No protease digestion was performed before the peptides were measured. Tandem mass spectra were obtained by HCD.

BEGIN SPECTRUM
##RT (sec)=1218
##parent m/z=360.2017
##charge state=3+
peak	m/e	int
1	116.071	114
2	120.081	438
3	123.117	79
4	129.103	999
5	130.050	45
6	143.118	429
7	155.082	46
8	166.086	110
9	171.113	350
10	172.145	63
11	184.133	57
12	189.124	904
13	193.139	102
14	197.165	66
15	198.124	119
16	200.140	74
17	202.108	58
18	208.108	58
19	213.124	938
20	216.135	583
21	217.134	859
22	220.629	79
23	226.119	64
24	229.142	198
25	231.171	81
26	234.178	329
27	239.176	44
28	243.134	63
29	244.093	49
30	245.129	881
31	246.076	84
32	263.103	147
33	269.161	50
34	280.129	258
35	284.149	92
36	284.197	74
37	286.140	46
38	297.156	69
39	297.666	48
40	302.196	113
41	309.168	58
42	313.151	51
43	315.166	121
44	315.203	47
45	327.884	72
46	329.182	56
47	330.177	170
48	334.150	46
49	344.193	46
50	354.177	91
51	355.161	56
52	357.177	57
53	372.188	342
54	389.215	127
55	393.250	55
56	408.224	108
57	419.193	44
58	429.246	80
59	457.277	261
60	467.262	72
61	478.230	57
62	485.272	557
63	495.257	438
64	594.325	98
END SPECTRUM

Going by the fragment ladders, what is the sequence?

Precursor m/z 360.2017 at 3+ works out to 1077.583 Da neutral mass.

y ions read from the C-terminal end; the starting point is water plus a proton (19.018):
y1 166.086: +147.068 = F
y2 280.129: +114.043 = N
y3 408.224: +128.095 = K
y4 495.257: +87.033 = S
y5 594.325: +99.068 = V
Delta (MH+ - last y): 484.27 = an unassigned stretch

b ions, from the N-terminus, starting at a proton (1.007):
b2 200.140: +199.133 = a gap that fits A + K (order open)
b3 315.166: +115.026 = D
b4 372.188: +57.022 = G
b5 485.272: +113.084 = L/I

Together the steps give [199.133 Da]DGLVSKNF, with each open stretch written as its mass. L stands for leucine or isoleucine, which have the same mass.

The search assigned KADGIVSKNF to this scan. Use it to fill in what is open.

199.133 Da is KA, whose residues add up to 199.132.
The peptide's calculated mass is 1077.582 Da.

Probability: 0.99
Annotation: 120.081 -> Imm-F; 166.086 -> y1+; 172.145 -> a2+; 200.140 -> b2+; 244.093 -> internal-ADG; 263.103 -> y2-NH3+; 280.129 -> y2+; 286.140 -> internal-DGI; 297.156 -> b3-H2O+; 297.666 -> y5++; 315.166 -> b3+; 315.203 -> internal-VSK; 330.177 -> internal-SKN; 344.193 -> a4+; 354.177 -> b4-H2O+; 355.161 -> b4-NH3+; 357.177 -> internal-ADGI; 372.188 -> b4+; 408.224 -> y3+; 429.246 -> internal-VSKN; 457.277 -> a5+; 467.262 -> b5-H2O+; 478.230 -> y4-NH3+; 485.272 -> b5+; 495.257 -> y4+; 594.325 -> y5+